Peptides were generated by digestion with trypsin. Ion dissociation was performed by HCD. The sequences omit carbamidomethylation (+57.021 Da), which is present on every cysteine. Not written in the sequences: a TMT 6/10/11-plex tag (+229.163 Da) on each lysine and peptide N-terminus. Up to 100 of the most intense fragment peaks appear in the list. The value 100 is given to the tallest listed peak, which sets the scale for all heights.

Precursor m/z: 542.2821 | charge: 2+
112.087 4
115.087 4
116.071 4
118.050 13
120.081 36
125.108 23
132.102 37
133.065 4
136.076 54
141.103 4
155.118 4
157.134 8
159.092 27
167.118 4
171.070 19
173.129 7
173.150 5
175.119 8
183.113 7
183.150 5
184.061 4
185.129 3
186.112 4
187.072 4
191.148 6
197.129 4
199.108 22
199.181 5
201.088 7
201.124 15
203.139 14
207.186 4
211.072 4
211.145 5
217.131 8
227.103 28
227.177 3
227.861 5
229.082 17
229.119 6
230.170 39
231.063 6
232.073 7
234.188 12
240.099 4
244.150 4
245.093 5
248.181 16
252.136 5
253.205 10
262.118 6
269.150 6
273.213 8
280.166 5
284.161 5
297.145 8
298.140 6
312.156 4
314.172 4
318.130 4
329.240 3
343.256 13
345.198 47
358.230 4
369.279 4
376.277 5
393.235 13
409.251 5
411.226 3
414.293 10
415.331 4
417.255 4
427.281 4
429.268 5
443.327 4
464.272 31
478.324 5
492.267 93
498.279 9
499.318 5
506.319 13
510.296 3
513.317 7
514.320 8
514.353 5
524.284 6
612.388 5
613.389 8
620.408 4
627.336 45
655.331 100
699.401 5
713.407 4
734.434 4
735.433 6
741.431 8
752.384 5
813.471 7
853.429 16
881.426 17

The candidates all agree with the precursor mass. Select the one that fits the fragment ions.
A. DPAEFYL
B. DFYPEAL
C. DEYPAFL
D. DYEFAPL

Selected: B, DFYPEAL.

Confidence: 0.95
Fragment matches: y1 = 132.102, y2 = 203.139, b1 = 345.198, b2 = 492.267, b3 = 655.331, b4 = 752.384, b5 = 881.426, y2-H2O = 185.129, y3-H2O = 314.172, y4-H2O = 411.226, a2 = 464.272, a3 = 627.336, a5 = 853.429, PE-CO internal = 199.108, EA internal = 201.088, PE internal = 227.103, PEA internal = 298.140, F immonium = 120.081, Y immonium = 136.076, intact tag = 230.170